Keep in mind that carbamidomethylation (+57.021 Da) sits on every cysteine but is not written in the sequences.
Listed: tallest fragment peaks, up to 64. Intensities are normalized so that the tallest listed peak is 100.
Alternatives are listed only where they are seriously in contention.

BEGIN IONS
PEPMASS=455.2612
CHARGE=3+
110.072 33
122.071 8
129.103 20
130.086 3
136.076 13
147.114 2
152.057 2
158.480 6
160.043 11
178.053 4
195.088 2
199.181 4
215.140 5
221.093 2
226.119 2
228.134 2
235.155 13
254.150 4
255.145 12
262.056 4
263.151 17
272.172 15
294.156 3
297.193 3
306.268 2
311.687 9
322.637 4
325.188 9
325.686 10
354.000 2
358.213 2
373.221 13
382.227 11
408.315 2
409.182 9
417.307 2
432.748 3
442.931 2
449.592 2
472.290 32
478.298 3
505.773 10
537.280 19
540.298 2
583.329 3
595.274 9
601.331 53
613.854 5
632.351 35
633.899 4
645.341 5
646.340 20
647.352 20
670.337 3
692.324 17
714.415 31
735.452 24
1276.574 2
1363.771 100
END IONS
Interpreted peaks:
110.072  immonium H
195.088  b2
228.134  y4-NH3²⁺
255.145  y2-NH3
272.172  y2
294.156  b3
325.686  b6²⁺
373.221  y3
382.227  b7²⁺
409.182  b4
449.592  prec-NH3³⁺
472.290  y4
478.298  y8²⁺
537.280  b5
583.329  y5-H2O
601.331  y5
613.854  y11²⁺
632.351  b6-H2O
714.415  y6
1363.771  prec
ID: HGVDKLLEVTPR 0.99
Chemical formula: C60H102N18O18
Share of listed intensity explained: 59%
Bond coverage: 10 of 11
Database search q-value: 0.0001
Order not shown by the fragments: P11-R12

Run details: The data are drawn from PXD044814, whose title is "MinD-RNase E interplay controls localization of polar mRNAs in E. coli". The biological source of the sample is Escherichia coli. Minicells purified and lysed; anti-GFP pull-down of MS2-GFP-bound mRNA-protein complexes; on-bead trypsin digestion, C18 stage tips; nano-UPLC (Easy-nLC1000) 240-min gradient on Q Exactive Plus, HCD; MaxQuant/Perseus analysis. Recorded for this sample: strain: chi1488 (minicell-producing); material: minicells (cell poles); extract: anti-GFP pull-down of MS2-GFP-bound RNA, on-bead tryptic digest. The proteins were cleaved with trypsin. Spectrometer: Q Exactive Plus. Multiply charged fragments may be listed at their singly charged m/z, since the data were charge-deconvoluted.